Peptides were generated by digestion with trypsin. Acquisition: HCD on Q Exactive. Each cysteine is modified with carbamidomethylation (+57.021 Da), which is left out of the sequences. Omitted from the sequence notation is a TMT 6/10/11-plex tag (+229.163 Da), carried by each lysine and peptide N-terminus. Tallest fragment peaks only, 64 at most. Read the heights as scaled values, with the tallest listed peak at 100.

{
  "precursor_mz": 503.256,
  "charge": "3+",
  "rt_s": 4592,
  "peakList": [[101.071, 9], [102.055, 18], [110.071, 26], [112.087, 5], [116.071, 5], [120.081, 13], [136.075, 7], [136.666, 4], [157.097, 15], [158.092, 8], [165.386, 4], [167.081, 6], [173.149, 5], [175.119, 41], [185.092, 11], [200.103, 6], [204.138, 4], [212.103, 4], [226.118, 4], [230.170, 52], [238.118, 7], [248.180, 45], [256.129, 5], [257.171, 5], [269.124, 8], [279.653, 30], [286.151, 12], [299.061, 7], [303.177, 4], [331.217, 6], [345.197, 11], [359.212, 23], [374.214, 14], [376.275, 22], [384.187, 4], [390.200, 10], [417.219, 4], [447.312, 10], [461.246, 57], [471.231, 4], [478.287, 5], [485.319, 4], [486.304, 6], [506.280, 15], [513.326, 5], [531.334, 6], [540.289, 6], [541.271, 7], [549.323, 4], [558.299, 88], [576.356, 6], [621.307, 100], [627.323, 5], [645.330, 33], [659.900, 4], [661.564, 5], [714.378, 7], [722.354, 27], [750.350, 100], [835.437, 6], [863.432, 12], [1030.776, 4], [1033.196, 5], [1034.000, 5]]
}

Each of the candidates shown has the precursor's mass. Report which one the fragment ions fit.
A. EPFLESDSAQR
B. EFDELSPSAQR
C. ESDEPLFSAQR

B = EFDELSPSAQR. Looking at matched b and y ions, we get 5 for A, 12 for B and 5 for C.

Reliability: near certain
Ions assigned: 175.119: y1, 303.177: y2, 374.214: y3, 461.246: y4, 558.299: y5, 279.653: y5++, 645.330: y6, 359.212: b1, 506.280: b2, 621.307: b3, 750.350: b4, 863.432: b5, 158.092: y1-NH3, 286.151: y2-NH3, 540.289: y5-H2O, 541.271: y5-NH3, 627.323: y6-H2O, 331.217: a1, 478.287: a2, 722.354: a4, 835.437: a5, 157.097: int. SP-CO, 167.081: int. SP-H2O, 185.092: int. SP, 200.103: int. AQ, 238.118: int. PSA-H2O, 256.129: int. PSA, 384.187: int. PSAQ, 101.071: imm. Q, 102.055: imm. E, 112.087: imm. R-NH3, 120.081: imm. F, 230.170: whole tag